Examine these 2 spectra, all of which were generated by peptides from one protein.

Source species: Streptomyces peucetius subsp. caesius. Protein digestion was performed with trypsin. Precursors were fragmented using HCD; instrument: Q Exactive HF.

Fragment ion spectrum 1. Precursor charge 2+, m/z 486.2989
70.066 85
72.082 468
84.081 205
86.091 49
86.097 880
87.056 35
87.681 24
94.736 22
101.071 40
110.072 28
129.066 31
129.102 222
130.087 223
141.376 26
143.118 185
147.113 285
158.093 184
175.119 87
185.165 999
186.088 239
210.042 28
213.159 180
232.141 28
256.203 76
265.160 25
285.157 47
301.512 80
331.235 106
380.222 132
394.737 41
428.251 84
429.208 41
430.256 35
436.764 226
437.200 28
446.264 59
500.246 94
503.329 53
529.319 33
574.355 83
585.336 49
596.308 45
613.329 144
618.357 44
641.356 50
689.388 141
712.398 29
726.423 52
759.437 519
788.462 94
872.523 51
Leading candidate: VIGQKDAIK, 99%
What each peak is: imm V 72.082, imm K-NH3 84.081, imm L/I 86.097, imm Q 101.071, y1-H2O 129.102, y1-NH3 130.087, y1 147.113, internal-GQ-CO 158.093, a2 185.165, internal-GQ 186.088, b2 213.159, y3 331.235, y7++ 380.222, y4-H2O 428.251, internal-GQKD 429.208, y8++ 436.764, y4 446.264, y5 574.355, b6 641.356, b7 712.398, y7 759.437, y8 872.523

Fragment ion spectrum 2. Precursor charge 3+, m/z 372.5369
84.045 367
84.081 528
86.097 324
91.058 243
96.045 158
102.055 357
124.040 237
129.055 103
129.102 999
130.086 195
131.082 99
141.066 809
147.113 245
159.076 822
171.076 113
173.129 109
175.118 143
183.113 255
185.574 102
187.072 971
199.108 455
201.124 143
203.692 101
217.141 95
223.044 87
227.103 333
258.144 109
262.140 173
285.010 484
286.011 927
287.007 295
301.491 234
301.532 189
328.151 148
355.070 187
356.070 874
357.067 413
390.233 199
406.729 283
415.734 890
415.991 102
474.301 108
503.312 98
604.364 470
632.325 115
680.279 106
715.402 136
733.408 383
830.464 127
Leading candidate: GEVPETLKDK, 99%
What each peak is: imm E-H2O 84.045, imm K-NH3 84.081, imm L/I 86.097, imm E 102.055, y1-H2O 129.102, y1-NH3 130.086, y1 147.113, a2 159.076, b2 187.072, a3 258.144, y2 262.140, internal-PET 328.151, y3 390.233, y7-H2O++ 406.729, y7++ 415.734, y4 503.312, y5 604.364, y6-H2O 715.402, y6 733.408, y7 830.464

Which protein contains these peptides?
ATP-dependent Clp protease ATP-binding subunit (OGH68_20580, A0ABY6ICN5).

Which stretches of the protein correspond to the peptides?
GEVPETLKDK (232-241), VIGQKDAIK (514-522).

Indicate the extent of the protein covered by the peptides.
The peptides include 19 of the 841 residues of the protein (2%).